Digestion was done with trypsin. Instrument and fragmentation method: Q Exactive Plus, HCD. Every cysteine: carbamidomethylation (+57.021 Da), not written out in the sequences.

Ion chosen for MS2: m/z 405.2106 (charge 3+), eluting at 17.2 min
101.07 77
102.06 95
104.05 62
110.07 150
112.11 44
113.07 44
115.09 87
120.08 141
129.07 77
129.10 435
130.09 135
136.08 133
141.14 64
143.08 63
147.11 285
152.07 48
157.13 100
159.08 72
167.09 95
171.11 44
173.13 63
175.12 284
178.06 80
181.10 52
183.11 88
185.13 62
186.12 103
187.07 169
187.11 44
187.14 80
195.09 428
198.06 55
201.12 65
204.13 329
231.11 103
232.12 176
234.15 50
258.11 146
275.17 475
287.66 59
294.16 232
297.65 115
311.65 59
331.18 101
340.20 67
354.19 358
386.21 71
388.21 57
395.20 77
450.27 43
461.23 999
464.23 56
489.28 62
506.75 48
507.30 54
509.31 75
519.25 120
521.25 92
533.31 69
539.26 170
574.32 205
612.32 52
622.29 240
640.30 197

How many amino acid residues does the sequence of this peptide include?
13 amino acid residues.

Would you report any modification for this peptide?
No modifications to list.

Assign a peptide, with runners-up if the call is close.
{"GHVTSGTLGEAGK": "99%"}

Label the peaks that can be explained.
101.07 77 internal-AG-CO
102.06 95 immonium E
104.05 62 n/a
110.07 150 immonium H
112.11 44 n/a
113.07 44 n/a
115.09 87 n/a
120.08 141 n/a
129.07 77 internal-AG
129.10 435 y1-H2O
130.09 135 y1-NH3
136.08 133 n/a
141.14 64 n/a
143.08 63 n/a
147.11 285 y1
152.07 48 n/a
157.13 100 n/a
159.08 72 internal-GT
167.09 95 a2
171.11 44 internal-LG
173.13 63 internal-VT-CO
175.12 284 n/a
178.06 80 n/a
181.10 52 n/a
183.11 88 internal-VT-H2O
185.13 62 n/a
186.12 103 y2-H2O
187.07 169 internal-GE
187.11 44 y2-NH3
187.14 80 n/a
195.09 428 b2
198.06 55 n/a
201.12 65 internal-VT
204.13 329 y2
231.11 103 n/a
232.12 176 n/a
234.15 50 n/a
258.11 146 internal-GEA
275.17 475 y3
287.66 59 y6²⁺
294.16 232 b3
297.65 115 n/a
311.65 59 b7-H2O²⁺
331.18 101 n/a
340.20 67 n/a
354.19 358 n/a
386.21 71 y4-H2O
388.21 57 n/a
395.20 77 b4
450.27 43 n/a
461.23 999 y5
464.23 56 b5-H2O
489.28 62 n/a
506.75 48 n/a
507.30 54 n/a
509.31 75 n/a
519.25 120 n/a
521.25 92 b6-H2O
533.31 69 n/a
539.26 170 b6
574.32 205 y6
612.32 52 n/a
622.29 240 b7-H2O
640.30 197 b7

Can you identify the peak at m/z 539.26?
It is b6 at m/z 539.26: the first 6 residues (GHVTSG), charge 1+.